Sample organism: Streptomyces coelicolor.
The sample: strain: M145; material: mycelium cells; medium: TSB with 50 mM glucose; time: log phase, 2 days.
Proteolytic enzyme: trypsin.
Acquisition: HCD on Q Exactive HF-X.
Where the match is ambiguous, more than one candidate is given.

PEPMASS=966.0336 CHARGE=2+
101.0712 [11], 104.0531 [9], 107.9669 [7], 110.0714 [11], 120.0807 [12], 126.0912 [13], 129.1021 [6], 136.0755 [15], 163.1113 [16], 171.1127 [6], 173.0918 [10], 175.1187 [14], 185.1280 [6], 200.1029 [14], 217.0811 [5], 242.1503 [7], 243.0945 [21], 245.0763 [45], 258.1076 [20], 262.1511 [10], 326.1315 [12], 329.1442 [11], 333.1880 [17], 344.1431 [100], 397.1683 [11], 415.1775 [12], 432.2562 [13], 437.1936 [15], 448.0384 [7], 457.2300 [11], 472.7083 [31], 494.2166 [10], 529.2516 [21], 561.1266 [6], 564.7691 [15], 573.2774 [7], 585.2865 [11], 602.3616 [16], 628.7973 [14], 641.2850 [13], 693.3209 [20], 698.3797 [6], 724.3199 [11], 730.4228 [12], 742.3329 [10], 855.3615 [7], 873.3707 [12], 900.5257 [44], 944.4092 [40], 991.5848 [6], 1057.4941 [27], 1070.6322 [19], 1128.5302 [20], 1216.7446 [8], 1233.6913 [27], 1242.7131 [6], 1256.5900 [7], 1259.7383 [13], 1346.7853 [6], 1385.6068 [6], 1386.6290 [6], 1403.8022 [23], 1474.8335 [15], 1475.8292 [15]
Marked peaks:
- y1, 175.1187
- y2, 262.1511
- y3, 333.1880
- y4, 432.2562
- y6, 602.3616
- y7, 730.4228
- y9, 900.5257
- y10, 1070.6322
- y11, 1233.6913
- y12, 1346.7853
- y13, 1403.8022
- y14, 1474.8335
- b2, 245.0763
- b3, 344.1431
- b4, 457.2300
- b6, 585.2865
- b7, 698.3797
- b3-H2O, 326.1315
- a2, 217.0811
- internal GL, 171.1127
- internal IA, 185.1280
- internal LQ, 242.1503
- immonium Q, 101.0712
- immonium K(ac)-NH3, 126.0912
- immonium Y, 136.0755
- y14 13C, 1475.8292
Matches:
1. DEVIAGLYK(ac)GLQGLVASR, probability 0.99
Modifications: acetylation on K9; Elemental formula: C86H143N23O27; Precursor error: +0.1 ppm; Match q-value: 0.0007; Taxon: Streptomyces coelicolor; Precursor neutral mass: 1930.053 Da; Residues whose order the peaks leave open: D1-E2, G10-L11, G13-L14